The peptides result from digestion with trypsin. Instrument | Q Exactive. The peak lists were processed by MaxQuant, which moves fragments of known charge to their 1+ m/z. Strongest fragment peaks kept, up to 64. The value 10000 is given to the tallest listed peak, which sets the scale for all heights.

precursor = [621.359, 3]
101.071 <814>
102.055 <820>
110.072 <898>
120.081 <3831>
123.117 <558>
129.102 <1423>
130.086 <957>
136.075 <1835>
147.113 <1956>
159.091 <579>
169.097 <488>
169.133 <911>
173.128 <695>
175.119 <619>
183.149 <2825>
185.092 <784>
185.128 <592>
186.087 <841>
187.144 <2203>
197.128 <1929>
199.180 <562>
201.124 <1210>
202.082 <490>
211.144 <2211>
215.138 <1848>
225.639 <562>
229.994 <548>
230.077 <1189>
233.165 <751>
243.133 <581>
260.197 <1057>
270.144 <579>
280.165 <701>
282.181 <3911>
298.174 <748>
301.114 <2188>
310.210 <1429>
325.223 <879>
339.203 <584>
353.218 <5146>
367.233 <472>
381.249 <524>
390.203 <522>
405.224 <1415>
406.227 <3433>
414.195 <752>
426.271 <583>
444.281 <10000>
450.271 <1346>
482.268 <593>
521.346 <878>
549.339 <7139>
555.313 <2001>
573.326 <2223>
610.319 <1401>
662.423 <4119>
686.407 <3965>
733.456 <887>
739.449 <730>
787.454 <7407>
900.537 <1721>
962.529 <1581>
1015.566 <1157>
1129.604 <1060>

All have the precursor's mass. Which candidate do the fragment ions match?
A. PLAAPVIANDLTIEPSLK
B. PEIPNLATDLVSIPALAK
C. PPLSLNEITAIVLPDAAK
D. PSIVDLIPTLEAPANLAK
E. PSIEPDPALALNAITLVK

PLAAPVIANDLTIEPSLK, candidate A. b and y ions that find a matching peak: 17 for A, 1 for B, 1 for C, 3 for D and 3 for E.

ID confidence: very high
Peak labels: 444.281 is y4, 787.454 is y7, 549.339 is b6, 353.218 is b4, 662.423 is b7, 686.407 is y6, 282.181 is b3, 183.149 is a2, 573.326 is y5, 211.144 is b2, 187.144 is int(LT-CO), 301.114 is int(AND), 555.313 is y5-H2O, 147.113 is y1, 197.128 is int(PV), 215.138 is int(LT), 900.537 is y8, 962.529 is b10, 310.210 is int(PVI), 129.102 is y1-H2O, 610.319 is int(PVIAND), 450.271 is b5, 201.124 is int(SL), 230.077 is int(ND), 1015.566 is y9, 1129.604 is y10, 260.197 is y2, 130.086 is y1-NH3, 169.133 is int(PV-CO), 733.456 is b8, 325.223 is a4, 521.346 is a6, 186.087 is int(AN), 102.055 is immonium E, 185.092 is int(PS), 414.195 is int(IAND), 298.174 is int(PSL), 280.165 is int(PSL-H2O), 173.128 is int(SL-CO), 185.128 is int(LA), 339.203 is int(AAPV), 426.271 is y4-H2O, 243.133 is int(IE), 381.249 is int(APVI), 202.082 is int(ND-CO), 169.097 is int(AP)